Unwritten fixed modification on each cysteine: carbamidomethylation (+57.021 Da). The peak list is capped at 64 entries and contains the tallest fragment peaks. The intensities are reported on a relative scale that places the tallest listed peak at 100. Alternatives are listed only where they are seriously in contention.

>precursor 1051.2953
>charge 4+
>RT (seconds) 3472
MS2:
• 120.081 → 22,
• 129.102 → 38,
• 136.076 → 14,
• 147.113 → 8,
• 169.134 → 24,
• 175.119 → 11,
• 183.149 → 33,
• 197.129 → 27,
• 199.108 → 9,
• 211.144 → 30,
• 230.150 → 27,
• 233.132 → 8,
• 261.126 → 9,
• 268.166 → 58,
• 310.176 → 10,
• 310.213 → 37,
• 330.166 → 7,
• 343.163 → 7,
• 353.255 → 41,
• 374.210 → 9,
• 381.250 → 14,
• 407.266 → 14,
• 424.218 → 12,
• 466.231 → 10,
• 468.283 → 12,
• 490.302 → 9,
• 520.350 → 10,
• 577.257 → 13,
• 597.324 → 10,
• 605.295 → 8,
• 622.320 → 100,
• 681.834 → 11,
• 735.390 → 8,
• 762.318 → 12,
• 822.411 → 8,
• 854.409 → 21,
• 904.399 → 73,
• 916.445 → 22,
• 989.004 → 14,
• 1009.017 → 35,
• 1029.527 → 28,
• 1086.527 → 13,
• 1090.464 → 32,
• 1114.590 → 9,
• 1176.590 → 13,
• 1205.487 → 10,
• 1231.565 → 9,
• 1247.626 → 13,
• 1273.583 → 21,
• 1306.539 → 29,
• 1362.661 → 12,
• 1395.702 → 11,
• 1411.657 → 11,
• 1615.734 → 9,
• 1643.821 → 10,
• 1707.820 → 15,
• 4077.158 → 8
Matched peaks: y1 at 147.113, y2 at 310.176, y3 at 424.218, y5 at 622.320, y11 at 1273.583, y15 at 1707.820, y15++ at 854.409, y18++ at 1009.017, b2 at 211.144, b3 at 268.166, b4 at 381.250, b5 at 468.283, b6 at 597.324, b9 at 916.445, b10 at 1029.527, b11 at 1176.590, b12 at 1247.626, y1-H2O at 129.102, y5-NH3 at 605.295, y15-CH4SO at 1643.821, y15-CH4SO++ at 822.411, a2 at 183.149, a4 at 353.255, int(PV-CO) at 169.134, int(PV) at 197.129, int(PT) at 199.108, int(TK) at 230.150, int(M[+15.9949]I-CO) at 233.132, int(M[+15.9949]I) at 261.126, int(IPV) at 310.213, int(ISE) at 330.166, int(AGVD) at 343.163, int(PIPV) at 407.266, int(PIPVL) at 520.350, imm. F at 120.081, imm. Y at 136.076
Best candidate: LPGISETAM[+15.9949]IFAGVDVTKEPIPVLPTVHYNM[+15.9949]GGIPTNYK, fairly high
PTMs: oxidation on M9 and oxidation on M31
Chemical formula: C191H301N45O57S2
Monoisotopic mass: 4201.1479 Da
Matched intensity: 71%
Cleavages seen: 16 of 38
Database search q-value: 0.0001
Residues the ladder does not order: L1-P2, T7-M9, G13-I21, P22-L24, P25-H28, Y29-I34, P35-T36

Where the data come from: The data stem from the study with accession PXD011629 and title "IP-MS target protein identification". Recorded for this sample: material: SDS-PAGE gel band of immunoprecipitate; treatment: immunoprecipitation with monoclonal antibody; extract: antibody pull-down, in-gel digest. Digest: trypsin. Fragmentation by HCD.